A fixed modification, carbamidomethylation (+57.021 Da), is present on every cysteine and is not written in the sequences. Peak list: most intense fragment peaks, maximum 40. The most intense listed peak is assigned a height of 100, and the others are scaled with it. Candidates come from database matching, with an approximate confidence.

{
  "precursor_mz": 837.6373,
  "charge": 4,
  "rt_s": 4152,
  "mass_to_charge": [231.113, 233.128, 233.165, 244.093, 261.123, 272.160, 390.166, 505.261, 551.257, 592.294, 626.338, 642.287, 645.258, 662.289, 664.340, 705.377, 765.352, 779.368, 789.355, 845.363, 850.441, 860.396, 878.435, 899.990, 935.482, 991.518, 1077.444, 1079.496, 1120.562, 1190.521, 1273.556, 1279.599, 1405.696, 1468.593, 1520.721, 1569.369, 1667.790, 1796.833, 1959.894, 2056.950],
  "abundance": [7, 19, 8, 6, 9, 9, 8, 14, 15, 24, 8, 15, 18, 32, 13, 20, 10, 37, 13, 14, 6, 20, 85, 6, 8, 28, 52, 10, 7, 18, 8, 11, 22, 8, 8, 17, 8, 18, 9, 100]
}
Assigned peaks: 1405.696 y12, 1520.721 y13, 1667.790 y14, 1796.833 y15, 1959.894 y16, 2056.950 y17, 1079.496 y18 2+, 642.287 b5, 789.355 b6, 860.396 b7, 1077.444 b9, 1190.521 b10, 626.338 y6-NH3, 1273.556 b11-H2O, 233.165 a2, 233.128 int PY-CO, 244.093 int EN, 261.123 int PY, 272.160 int GIT, 390.166 int PYE
Best match: FLEHDFACGITPYEFDENFCVIGTPGRR
Assignment confidence: good, 90%
Theoretical neutral mass: 3346.5176 Da; Precursor error: +0.8 ppm; Share of listed intensity explained: 49%; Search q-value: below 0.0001; Precursor neutral mass: 3346.520 Da
Probably mixed in: AESSDVANAVLDGADCVMLSGETAK, 3+, precursor 837.39. Ions: 505.261 y5, 592.294 y6, 705.377 y7, 845.363 b9, 935.482 y9

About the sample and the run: Organism(s): Schistosoma mansoni. Conditions of this sample: material: esophageal fragment; time: adult, 45 days after mouse infection. The protease used was trypsin.